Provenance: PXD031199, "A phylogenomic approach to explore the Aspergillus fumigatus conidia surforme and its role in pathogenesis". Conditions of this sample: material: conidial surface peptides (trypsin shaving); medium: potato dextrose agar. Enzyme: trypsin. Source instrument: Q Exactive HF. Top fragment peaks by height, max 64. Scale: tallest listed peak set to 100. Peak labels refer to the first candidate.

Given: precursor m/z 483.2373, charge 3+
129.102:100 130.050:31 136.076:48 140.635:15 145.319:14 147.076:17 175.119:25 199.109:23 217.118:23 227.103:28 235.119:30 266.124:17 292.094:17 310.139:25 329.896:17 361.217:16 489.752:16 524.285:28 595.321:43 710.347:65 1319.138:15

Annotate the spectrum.
136.076 immonium Y, 175.119 y1, 199.109 int(PE-CO), 227.103 int(PE), 235.119 b2, 361.217 y3, 524.285 y4, 595.321 y5, 710.347 y6

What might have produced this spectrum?
1. HPEM[+15.9949]VKDAYSVR [very strong, 99%]

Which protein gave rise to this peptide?
Beta-hexosaminidase (CNMCM8927_004736, A0AAN6BRQ1, Aspergillus lentulus), residues 465 to 476; number of other genes with the same peptide: 4.